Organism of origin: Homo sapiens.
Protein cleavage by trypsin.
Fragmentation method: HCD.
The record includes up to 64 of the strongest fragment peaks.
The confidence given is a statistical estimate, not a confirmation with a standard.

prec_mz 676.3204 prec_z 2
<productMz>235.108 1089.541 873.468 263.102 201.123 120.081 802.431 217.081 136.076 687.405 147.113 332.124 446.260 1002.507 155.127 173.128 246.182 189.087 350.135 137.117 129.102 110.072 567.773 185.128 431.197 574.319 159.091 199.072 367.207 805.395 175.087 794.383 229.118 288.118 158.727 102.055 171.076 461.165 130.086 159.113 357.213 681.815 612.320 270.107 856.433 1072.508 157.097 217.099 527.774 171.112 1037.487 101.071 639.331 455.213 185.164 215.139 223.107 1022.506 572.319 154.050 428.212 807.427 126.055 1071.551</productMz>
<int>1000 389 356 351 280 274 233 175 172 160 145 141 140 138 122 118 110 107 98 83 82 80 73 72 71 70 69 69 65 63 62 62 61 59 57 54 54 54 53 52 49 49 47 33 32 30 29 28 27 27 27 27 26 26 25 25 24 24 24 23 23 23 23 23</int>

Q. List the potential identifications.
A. DFSEADLQAEVK [99%]

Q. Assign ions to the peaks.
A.
m/z 147.11: y1 +K
m/z 246.18: y2 +V
m/z 446.26: y4 +AE
m/z 574.32: y5 +Q
m/z 687.41: y6 +L
m/z 802.43: y7 +D
m/z 873.47: y8 +A
m/z 1002.51: y9 +E
m/z 1089.54: y10 +S
m/z 263.10: b2 +DF
m/z 350.14: b3 +S
m/z 129.10: y1-H2O
m/z 130.09: y1-NH3
m/z 357.21: y3-H2O
m/z 856.43: y8-NH3
m/z 1072.51: y10-NH3
m/z 332.12: b3-H2O
m/z 461.17: b4-H2O
m/z 235.11: a2
m/z 189.09: int. SE-CO
m/z 199.07: int. SE-H2O
m/z 201.12: int. DL-CO
m/z 217.08: int. SE
m/z 229.12: int. DL
m/z 270.11: int. SEA-H2O
m/z 288.12: int. SEA
m/z 428.21: int. ADLQ
m/z 101.07: imm. Q
m/z 102.06: imm. E
m/z 120.08: imm. F

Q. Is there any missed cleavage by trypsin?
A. No missed cleavages.